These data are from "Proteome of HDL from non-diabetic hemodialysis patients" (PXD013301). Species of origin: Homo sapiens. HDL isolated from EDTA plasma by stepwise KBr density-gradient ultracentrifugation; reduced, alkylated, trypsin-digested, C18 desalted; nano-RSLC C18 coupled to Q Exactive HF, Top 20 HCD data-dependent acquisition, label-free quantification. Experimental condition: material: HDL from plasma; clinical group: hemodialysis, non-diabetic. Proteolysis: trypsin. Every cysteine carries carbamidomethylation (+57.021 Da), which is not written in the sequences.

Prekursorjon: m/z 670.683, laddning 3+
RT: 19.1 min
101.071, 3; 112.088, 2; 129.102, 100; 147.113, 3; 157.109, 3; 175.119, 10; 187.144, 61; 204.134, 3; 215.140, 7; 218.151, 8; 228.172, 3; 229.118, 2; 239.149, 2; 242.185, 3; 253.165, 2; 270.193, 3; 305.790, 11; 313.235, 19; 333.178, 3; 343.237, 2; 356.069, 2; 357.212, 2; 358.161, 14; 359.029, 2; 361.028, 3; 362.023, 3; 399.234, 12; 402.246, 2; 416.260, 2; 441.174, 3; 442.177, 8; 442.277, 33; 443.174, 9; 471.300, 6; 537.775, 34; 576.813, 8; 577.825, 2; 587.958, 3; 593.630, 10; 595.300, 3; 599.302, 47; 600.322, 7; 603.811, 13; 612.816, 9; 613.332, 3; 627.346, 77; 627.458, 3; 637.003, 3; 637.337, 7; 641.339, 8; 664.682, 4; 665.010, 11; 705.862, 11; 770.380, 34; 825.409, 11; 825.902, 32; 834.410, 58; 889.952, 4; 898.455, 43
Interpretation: TLKQEEETHIRNEQVR [high]
Mods: none
Chemical formula: C83H140N28O30
Calculated monoisotopic mass: 2009.0290 Da
Bonds covered: 9 of 15
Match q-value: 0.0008
Protein's organism: Homo sapiens
Measured neutral mass: 2009.027 Da
Order not fixed by the main ion series: T8-E13, Q14-V15
Fragment matches:
imm Q 101.07
imm R-NH3 112.09
y1-H2O 157.11
y1 175.12
a2 187.14
b2 215.14
b3 343.24
y3 402.25
b4 471.30
y9++ 576.81
y15+++ 637.00
y10++ 641.34
parent-H2O+++ 664.68
parent-NH3+++ 665.01
y11++ 705.86
y12++ 770.38
y13-H2O++ 825.41
y13-NH3++ 825.90
y13++ 834.41
y14-NH3++ 889.95
y14++ 898.46